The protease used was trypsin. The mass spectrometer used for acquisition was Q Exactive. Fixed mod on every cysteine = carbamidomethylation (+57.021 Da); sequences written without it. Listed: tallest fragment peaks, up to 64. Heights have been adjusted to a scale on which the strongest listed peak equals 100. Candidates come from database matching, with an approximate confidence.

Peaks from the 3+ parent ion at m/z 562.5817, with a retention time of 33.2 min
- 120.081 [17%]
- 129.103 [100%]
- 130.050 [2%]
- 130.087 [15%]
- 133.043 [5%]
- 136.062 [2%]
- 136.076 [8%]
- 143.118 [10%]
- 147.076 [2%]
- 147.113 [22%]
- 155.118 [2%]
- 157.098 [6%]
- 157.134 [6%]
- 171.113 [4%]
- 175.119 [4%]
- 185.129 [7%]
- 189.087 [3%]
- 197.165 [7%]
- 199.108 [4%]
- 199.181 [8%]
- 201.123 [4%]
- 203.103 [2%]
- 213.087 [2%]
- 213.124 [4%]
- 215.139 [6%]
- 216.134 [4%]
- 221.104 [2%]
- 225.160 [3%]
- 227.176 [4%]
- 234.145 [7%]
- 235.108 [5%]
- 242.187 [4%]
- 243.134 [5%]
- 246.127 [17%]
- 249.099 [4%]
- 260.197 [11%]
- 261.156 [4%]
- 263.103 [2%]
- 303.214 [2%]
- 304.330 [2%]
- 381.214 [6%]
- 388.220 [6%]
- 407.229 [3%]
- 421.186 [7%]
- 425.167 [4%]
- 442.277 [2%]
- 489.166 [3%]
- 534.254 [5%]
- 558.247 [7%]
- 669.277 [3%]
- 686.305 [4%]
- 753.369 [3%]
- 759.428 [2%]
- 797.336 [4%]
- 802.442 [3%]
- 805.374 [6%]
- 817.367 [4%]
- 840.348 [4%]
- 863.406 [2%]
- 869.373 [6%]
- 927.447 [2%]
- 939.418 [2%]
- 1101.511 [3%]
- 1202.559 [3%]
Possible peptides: {"KFM[Oxidation]EQHPEM[Oxidation]DFSK": "90%"}
Mass error: +0.4 ppm
Share of listed intensity explained: 46%
Bond coverage: 4 of 12
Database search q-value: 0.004
Stretches of unproven order: K1-H6, P7-D10
Labelled peaks: 120.081: imm F | 129.103: y1-H2O | 130.087: y1-NH3 | 147.113: y1 | 203.103: b3-H2O++ | 216.134: y2-H2O | 234.145: y2 | 381.214: y3 | 753.369: b6-CH4SO | 805.374: y7-CH4SO | 817.367: b6 | 869.373: y7